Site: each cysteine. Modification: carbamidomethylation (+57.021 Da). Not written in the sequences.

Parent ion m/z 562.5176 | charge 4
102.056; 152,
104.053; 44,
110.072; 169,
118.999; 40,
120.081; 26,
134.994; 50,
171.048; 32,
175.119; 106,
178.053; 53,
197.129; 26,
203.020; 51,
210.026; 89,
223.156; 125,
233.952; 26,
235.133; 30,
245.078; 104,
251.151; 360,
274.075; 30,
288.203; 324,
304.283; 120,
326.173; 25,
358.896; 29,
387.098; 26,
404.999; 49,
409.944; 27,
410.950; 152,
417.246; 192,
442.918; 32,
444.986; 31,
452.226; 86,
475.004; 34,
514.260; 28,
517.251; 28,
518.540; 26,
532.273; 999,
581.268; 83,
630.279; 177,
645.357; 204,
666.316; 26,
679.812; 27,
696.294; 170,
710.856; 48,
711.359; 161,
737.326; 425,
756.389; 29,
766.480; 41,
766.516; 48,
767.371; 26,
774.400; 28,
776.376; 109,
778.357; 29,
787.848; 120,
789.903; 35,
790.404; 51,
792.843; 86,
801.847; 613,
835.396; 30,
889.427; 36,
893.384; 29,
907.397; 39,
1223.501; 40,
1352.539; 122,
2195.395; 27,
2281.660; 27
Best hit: HLSNEDMFREVDEIDEIR (confidence 0.99)
Modifications: none
Elemental formula: C94H147N27O35S
Mass error: +6.2 ppm
Bonds covered: 13 of 17
Protein's organism: Homo sapiens
Stretches of unproven order: H1-L2, S3-N4, F8-E10
Marked peaks: y4 = 532.273; b13++ = 801.847; b12++ = 737.326; b2 = 251.151; y2 = 288.203; y5 = 645.357; y3 = 417.246; b10++ = 630.279; b6 = 696.294; H immonium = 110.072; E immonium = 102.056; a2 = 223.156; y12++ = 776.376; y1 = 175.119; int ED = 245.078; b13-H2O++ = 792.843; b4 = 452.226; b5 = 581.268; y11++ = 710.856; M immonium = 104.053; b15-NH3++ = 907.397; y7 = 889.427; y6-H2O = 756.389; y6 = 774.400; y4-H2O = 514.260; b11++ = 679.812; y12-H2O++ = 767.371; F immonium = 120.081

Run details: Organism of origin: Homo sapiens. Sample conditions: strain: U2OS; material: cells; method: Q Exactive HF; fraction: F1. The peptides come from proteins digested with trypsin. Dissociation method: HCD.